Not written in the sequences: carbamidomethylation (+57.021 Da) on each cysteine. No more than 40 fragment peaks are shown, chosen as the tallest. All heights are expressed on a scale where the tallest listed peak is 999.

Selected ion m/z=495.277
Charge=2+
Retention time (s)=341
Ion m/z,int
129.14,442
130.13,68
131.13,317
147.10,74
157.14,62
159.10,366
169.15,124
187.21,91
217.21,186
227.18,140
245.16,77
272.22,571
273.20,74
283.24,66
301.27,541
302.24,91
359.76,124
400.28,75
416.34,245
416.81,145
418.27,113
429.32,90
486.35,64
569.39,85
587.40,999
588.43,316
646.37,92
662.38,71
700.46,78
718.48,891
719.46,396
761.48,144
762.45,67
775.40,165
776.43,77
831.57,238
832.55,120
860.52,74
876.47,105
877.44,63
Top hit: SALMGTKPGK (prob. 99%)
Explained intensity: 75%; Protein's organism: Nitrosopumilus maritimus; Order taken from the database: S1-A2, G5-T6, P8-G9
Annotated peaks:
* 129.14 = y_1-H2O
* 131.13 = a_2
* 147.10 = y_1
* 159.10 = b_2
* 187.21 = y_2-NH3
* 272.22 = b_3
* 283.24 = y_3-H2O
* 301.27 = y_3
* 359.76 = y_7 2+
* 416.34 = y_8 2+
* 429.32 = y_4
* 486.35 = precursor-H2O 2+
* 569.39 = y_6-H2O
* 587.40 = y_6
* 588.43 = y_6 13C
* 700.46 = y_7-H2O
* 718.48 = y_7
* 719.46 = y_7 13C
* 831.57 = y_8
* 832.55 = y_8 13C

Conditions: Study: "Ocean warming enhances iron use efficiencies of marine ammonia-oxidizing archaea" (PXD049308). In terms of species, the sample is from Nitrosopumilus maritimus SCM1. Experimental condition: strain: SCM1; material: whole cells; medium: trace metal clean medium with 1 mM ammonia. The digesting enzyme was trypsin. The mass spectrometer used for acquisition was Orbitrap Fusion. MS2 resolution: low (0.5 m/z tolerance).